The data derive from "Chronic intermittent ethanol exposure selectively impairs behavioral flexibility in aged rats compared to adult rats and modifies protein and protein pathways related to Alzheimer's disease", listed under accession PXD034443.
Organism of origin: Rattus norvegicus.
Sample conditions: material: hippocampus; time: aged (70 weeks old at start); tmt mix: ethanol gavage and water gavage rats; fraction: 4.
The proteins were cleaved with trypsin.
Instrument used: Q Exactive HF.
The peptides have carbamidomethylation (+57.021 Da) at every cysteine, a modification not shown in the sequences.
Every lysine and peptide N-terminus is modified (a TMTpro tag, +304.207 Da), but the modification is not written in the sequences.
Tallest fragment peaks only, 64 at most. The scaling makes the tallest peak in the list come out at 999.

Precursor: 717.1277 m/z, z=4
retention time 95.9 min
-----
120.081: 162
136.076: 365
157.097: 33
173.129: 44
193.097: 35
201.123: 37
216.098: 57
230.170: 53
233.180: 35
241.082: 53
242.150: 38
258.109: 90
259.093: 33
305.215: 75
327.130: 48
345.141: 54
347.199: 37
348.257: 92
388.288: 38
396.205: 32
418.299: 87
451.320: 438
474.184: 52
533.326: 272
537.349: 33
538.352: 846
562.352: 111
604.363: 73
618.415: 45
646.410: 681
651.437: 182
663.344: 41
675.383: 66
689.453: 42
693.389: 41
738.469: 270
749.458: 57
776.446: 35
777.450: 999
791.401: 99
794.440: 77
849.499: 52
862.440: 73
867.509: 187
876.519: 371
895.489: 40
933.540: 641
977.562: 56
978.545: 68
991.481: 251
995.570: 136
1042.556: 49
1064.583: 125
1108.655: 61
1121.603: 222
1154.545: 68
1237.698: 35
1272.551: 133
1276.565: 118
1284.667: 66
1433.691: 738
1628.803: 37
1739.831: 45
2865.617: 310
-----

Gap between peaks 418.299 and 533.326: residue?
Taking the difference yields 115.027, in agreement with aspartate (D), residue mass 115.027.

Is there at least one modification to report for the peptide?
None.

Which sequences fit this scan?
IDIMVGMGYSQEEIQESLSK
Probability correct: 0.99

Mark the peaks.
451.320  y1
538.352  y2
651.437  y3
738.469  y4
867.509  y5
995.570  y6
1108.655  y7
1237.698  y8
418.299  b1
533.326  b2
646.410  b3
777.450  b4
876.519  b5
933.540  b6
1064.583  b7
1121.603  b8
1284.667  b9
1628.803  b12
849.499  y5-H2O
977.562  y6-H2O
978.545  y6-NH3
1739.831  b13-H2O
618.415  a3
749.458  a4
157.097  int(VG)
173.129  int(SL-CO)
201.123  int(SL)
216.098  int(SQ)
241.082  int(EE-H2O)
242.150  int(IQ)
258.109  int(QE)
259.093  int(EE)
327.130  int(SQE-H2O)
345.141  int(SQE)
474.184  int(SQEE)
136.076  Imm-Y
305.215  intact tag

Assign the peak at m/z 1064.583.
m/z 1064.583 = b7; the first 7 residues (IDIMVGM), charge 1+.

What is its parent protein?
MAP/microtubule affinity-regulating kinase 3 (Mark3, Q8VHF0), residues 332 to 351.

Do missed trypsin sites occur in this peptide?
No.